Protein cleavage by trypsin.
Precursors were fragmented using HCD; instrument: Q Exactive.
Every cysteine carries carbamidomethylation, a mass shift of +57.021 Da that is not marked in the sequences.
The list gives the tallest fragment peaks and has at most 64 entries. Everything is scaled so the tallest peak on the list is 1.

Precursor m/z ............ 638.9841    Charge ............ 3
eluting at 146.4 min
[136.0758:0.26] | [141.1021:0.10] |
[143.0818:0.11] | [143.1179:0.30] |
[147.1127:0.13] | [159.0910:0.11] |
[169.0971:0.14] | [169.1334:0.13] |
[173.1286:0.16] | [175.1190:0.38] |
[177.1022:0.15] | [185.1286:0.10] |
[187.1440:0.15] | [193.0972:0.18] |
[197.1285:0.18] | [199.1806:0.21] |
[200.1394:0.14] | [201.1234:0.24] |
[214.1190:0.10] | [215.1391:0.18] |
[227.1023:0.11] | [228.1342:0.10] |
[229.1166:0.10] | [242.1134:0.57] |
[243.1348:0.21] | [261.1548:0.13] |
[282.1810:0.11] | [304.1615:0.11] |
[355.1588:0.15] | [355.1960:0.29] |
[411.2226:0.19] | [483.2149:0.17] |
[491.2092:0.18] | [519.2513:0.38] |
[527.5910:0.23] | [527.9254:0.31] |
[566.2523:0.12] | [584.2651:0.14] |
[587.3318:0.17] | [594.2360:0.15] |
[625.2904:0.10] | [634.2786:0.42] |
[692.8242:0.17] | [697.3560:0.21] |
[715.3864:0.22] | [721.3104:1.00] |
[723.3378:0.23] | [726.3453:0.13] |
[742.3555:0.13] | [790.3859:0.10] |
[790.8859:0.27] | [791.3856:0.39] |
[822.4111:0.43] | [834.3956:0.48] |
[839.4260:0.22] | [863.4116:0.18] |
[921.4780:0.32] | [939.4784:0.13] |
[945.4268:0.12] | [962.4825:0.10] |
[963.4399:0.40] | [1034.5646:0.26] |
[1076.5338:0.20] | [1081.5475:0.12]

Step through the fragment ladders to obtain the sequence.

From precursor m/z 638.9841 and charge 3+, the neutral mass comes to 1913.930 Da.

The y series is read from the C-terminus and starts from water plus a proton (19.018):
y1 175.1190: +156.1012 = R
y2 304.1615: +129.0425 = E
y4 519.2513: +215.0898 = a gap that fits N + T, or Q + S (order open)
y5 634.2786: +115.0273 = D
y6 721.3104: +87.0318 = S
y7 834.3956: +113.0852 = L/I
y8 963.4399: +129.0443 = E
Subtracting the last y ion from MH+: 951.50 = an unresolved gap

Stepping through the b ions from the N-terminus, beginning from a proton (1.007):
b2 143.0818: +142.0745 = tentatively A + A
b? 625.2904: +482.2086 = an unresolved gap
b? 726.3453: +101.0549 = T
b? 839.4260: +113.0807 = L/I
b? 1081.5475: +242.1215 = a gap that fits E + L/I, or K + N, or N + Q (order open)

Joining the ladders at b 839.4260 and y 963.4399: 113.08 = L/I

Partial sequence: {142.0745}{482.2086}TLLELSD{215.0898}ER. Each L may be isoleucine.

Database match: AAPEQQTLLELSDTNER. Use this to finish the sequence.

142.0745 Da is AA, whose residues add up to 142.074.
482.2086 Da is PEQQ, whose residues add up to 482.213.
215.0898 Da is TN, whose residues add up to 215.091.
Total: 1913.933 Da calculated, 1913.930 Da from the precursor.

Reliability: secure
Annotated peaks:
721.3104 y6
834.3956 y7
634.2786 y5
963.4399 y8
175.1190 y1
519.2513 y4
839.4260 b8
697.3560 internal PEQQTL
355.1588 internal PEQ
584.2651 internal PEQQT
726.3453 b7
945.4268 y8-H2O
1081.5475 b10
143.0818 b2
304.1615 y2
625.2904 b6